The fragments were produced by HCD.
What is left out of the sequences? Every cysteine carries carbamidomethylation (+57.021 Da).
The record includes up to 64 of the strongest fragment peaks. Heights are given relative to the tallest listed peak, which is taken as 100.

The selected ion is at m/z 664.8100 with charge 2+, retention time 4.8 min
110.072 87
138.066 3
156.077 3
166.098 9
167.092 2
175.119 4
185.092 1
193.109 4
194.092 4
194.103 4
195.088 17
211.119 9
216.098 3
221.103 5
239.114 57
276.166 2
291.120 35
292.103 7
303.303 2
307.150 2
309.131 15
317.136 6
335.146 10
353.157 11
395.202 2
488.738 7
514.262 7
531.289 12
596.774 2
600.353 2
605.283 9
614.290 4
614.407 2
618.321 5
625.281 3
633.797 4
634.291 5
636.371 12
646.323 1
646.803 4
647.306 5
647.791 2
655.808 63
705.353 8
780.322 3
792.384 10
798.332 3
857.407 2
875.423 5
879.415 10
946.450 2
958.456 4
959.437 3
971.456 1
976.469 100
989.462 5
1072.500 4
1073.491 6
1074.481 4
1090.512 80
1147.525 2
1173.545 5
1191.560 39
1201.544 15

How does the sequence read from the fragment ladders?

From precursor m/z 664.8100 and charge 2+, the neutral mass comes to 1327.605 Da.

y ladder (C-terminus first), start = water + proton (19.018):
y2 276.166: +257.148 = a gap that could be E + K, or R + T
y ion 531.289: +255.123 = a stretch that the mass alone does not identify
y ion 618.321: +87.032 = S
y ion 705.353: +87.032 = S
y ion 792.384: +87.031 = S
y ion 879.415: +87.031 = S
y ion 976.469: +97.054 = P
y ion 1090.512: +114.043 = N
y ion 1191.560: +101.048 = T
Last y -> MH+ (whole peptide): 137.05 = H

Reading from the N-terminal end, the b series starts at a proton (1.007):
b2 239.114: +238.107 = a gap that could be H + T
b3 353.157: +114.043 = N
b ion 798.332: +445.175 = a stretch that the mass alone does not identify

Sequence with mass gaps: HTNPSSSS<gap 255.123><gap 257.148>.

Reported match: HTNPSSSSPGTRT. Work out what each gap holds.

255.123 = PGT (calculated 255.122)
257.148 = RT (calculated 257.149)
Calculated mass 1327.612 Da; observed 1327.605 Da.

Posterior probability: 90%
Fragment assignments:
110.07  Imm-H
185.09  PS internal
211.12  a2
216.10  TN internal
221.10  b2-H2O
239.11  b2
276.17  y2
335.15  b3-H2O
353.16  b3
488.74  y10++
514.26  y5-NH3
531.29  y5
596.77  b12-NH3++
605.28  b12++
618.32  y6
655.81  precursor-H2O++
705.35  y7
780.32  b8-H2O
792.38  y8
798.33  b8
879.42  y9
958.46  y10-H2O
959.44  y10-NH3
976.47  y10
1072.50  y11-H2O
1073.49  y11-NH3
1090.51  y11
1173.55  y12-H2O
1191.56  y12